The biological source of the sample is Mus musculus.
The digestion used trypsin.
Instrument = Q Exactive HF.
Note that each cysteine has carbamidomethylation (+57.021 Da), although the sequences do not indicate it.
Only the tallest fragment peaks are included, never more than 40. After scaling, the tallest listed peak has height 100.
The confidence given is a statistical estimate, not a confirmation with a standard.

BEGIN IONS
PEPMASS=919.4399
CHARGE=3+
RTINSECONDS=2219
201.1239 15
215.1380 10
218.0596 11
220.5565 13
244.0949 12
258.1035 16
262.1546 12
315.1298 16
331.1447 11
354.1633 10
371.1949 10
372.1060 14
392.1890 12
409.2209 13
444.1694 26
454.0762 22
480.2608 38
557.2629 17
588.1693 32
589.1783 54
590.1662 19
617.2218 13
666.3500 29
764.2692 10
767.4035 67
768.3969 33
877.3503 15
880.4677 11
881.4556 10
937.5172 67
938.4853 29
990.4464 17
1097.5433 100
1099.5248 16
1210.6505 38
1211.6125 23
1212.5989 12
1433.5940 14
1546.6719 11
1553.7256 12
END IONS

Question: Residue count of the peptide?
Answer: 24 amino acid residues.

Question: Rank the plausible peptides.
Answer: ADQELLM[Oxidation]YSHDNIICGITSVAFSR (confidence 0.99)

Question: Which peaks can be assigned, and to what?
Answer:
* 215.14 = IT internal
* 218.06 = CG internal
* 244.09 = DQ internal
* 262.15 = y2
* 315.13 = b3
* 331.14 = ICG internal
* 371.19 = QEL internal
* 392.19 = y3-NH3
* 409.22 = y3
* 444.17 = b4
* 480.26 = y4
* 557.26 = b5
* 666.35 = y6
* 767.40 = y7
* 937.52 = y9
* 1097.54 = y10
* 1212.60 = y21-H2O^2
* 1433.59 = b12
* 1546.67 = b13

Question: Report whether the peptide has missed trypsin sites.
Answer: Missed sites: 0.

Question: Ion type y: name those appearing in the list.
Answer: y2, y3, y4, y6, y7, y9 and y10.

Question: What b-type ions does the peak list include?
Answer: b3, b4, b5, b12 and b13.

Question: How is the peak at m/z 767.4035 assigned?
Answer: That peak, m/z 767.4035, is y7: the last 7 residues (TSVAFSR), charge 1+.